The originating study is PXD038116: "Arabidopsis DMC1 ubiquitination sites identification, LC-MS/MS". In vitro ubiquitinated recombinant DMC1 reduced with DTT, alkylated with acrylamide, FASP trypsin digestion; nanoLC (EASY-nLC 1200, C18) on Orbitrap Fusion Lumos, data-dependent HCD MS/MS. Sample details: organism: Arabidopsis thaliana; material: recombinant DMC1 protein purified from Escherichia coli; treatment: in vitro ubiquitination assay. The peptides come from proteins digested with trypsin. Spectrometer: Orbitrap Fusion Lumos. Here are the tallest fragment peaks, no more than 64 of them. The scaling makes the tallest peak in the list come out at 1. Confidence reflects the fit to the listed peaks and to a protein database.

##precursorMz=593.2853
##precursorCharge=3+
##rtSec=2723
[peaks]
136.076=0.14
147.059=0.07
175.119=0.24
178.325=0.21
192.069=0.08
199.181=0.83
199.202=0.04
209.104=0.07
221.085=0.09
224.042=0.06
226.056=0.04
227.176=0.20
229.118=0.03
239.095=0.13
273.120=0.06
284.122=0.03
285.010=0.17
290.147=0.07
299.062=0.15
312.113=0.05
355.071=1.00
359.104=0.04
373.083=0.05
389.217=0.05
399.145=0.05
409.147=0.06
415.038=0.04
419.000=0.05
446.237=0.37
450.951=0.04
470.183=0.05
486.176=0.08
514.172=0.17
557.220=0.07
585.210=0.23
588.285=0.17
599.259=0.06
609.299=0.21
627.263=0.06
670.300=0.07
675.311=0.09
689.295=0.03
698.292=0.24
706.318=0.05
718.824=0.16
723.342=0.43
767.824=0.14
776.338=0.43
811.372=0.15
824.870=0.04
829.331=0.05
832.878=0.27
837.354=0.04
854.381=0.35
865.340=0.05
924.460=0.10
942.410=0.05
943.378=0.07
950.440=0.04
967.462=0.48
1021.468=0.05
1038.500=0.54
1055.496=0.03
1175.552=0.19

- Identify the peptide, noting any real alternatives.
    LLDSC(+71.04)HALMNYGVDR (99%)

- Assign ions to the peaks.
  136.076 Y immonium; 175.119 y1; 199.181 a2; 209.104 int. HA; 227.176 b2; 229.118 int. LD; 273.120 y2-NH3; 290.147 y2; 312.113 int. C(+71.04)H; 389.217 y3; 399.145 int. SC(+71.04)H; 446.237 y4; 470.183 int. SC(+71.04)HA; 514.172 int. DSC(+71.04)H; 588.285 y10++; 609.299 y5; 675.311 y11++; 706.318 y6-NH3; 718.824 y12++; 723.342 y6; 767.824 y13-NH3++; 776.338 y13++; 811.372 b7; 832.878 y14++; 837.354 y7-NH3; 854.381 y7; 924.460 b8; 950.440 y8-NH3; 967.462 y8; 1021.468 y9-NH3; 1038.500 y9; 1055.496 b9; 1175.552 y10

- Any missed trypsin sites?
  No missed sites.

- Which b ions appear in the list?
  b2, b7, b8 and b9.

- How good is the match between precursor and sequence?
  theoretical_mz=593.2835; error=+3.0 ppm.

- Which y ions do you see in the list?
  y1, y2, y3, y4, y5, y6, y7, y8, y9, y10, y11, y12, y13 and y14.